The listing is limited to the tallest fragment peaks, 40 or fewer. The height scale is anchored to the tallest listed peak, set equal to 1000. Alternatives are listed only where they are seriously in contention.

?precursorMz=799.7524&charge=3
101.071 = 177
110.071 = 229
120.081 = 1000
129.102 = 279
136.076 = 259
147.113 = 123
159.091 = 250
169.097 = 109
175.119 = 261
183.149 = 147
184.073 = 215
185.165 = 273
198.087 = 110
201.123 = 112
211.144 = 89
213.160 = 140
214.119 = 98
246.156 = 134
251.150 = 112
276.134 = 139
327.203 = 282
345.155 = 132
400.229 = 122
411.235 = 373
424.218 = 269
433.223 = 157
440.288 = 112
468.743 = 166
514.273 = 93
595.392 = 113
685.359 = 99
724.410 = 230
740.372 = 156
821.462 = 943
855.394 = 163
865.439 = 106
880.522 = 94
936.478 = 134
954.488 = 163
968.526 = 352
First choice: HLESITTTAFQSLFPPINPQR
Confidence: high
Lower-ranked matches: none found
Modified residues: none; Elemental formula: C109H169N29O32; Calculated mass: 2396.2488 Da; Matched intensity: 60%; Bonds covered: 8 of 20; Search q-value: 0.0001; Organism: Neurospora crassa; Precursor neutral mass: 2396.235 Da; Residues whose order the peaks leave open: H1-L2, E3-A9, F10-L13, P16-I17, P19-Q20
Annotation: 101.071 immonium Q | 110.071 immonium H | 120.081 immonium F | 175.119 y1 | 183.149 internal PI-CO | 201.123 internal SI | 211.144 internal PI | 251.150 b2 | 276.134 internal FQ | 400.229 y3 | 411.235 y7++ | 433.223 b8-H2O++ | 468.743 b9-H2O++ | 514.273 y4 | 724.410 y6 | 821.462 y7 | 865.439 b8-H2O | 936.478 b9-H2O | 954.488 b9 | 968.526 y8

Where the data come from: Source organism: Neurospora crassa. Recorded for this sample: strain: FGSC 2489; genotype: wild type; medium: Vogel's salts, pre-grown on 2% sucrose; treatment: glucomannodextrins; dose: 2 mM; time: 2 minute. Peptides were generated by digestion with trypsin. Note that the instrument was Q Exactive.